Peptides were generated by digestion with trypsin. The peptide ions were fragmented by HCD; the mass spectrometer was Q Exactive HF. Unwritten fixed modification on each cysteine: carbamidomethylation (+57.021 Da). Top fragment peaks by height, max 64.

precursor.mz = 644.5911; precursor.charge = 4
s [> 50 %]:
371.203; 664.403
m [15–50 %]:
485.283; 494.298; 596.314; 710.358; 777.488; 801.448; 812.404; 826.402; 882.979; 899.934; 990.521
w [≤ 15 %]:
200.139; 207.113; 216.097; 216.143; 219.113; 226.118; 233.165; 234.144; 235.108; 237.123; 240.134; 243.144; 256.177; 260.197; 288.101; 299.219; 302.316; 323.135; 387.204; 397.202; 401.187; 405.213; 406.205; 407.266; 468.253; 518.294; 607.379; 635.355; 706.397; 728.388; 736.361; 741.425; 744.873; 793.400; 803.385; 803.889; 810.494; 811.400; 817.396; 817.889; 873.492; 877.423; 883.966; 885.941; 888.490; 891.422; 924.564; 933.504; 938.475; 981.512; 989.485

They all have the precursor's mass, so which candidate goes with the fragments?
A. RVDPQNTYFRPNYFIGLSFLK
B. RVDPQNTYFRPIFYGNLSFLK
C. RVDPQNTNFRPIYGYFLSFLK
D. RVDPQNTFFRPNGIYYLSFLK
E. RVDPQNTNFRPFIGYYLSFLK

RVDPQNTYFRPNYFIGLSFLK, candidate A. Matches (b and y ions) = 21 for A, 15 for B, 14 for C, 14 for D and 15 for E.

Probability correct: 99%
Fragment ions: 371.203 is b3; 664.403 is y6; 596.314 is b5; 777.488 is y7; 882.979 is y14^2; 801.448 is y13^2; 826.402 is b13^2; 899.934 is b14^2; 990.521 is y16^2; 494.298 is y4; 710.358 is b6; 260.197 is y2; 744.873 is b12^2; 933.504 is y15^2; 817.889 is b13-NH3^2; 891.422 is b14-NH3^2; 736.361 is b12-NH3^2; 468.253 is b4; 407.266 is y3; 226.118 is b4-NH3^2; 981.512 is y16-H2O^2; 607.379 is y5; 406.205 is b7^2; 793.400 is b7-H2O; 811.400 is b7; 216.097 is internal NT; 235.108 is internal SF; 207.113 is internal SF-CO; 397.202 is b7-H2O^2; 817.396 is b13-H2O^2; 405.213 is internal GLSF; 924.564 is y8; 256.177 is b2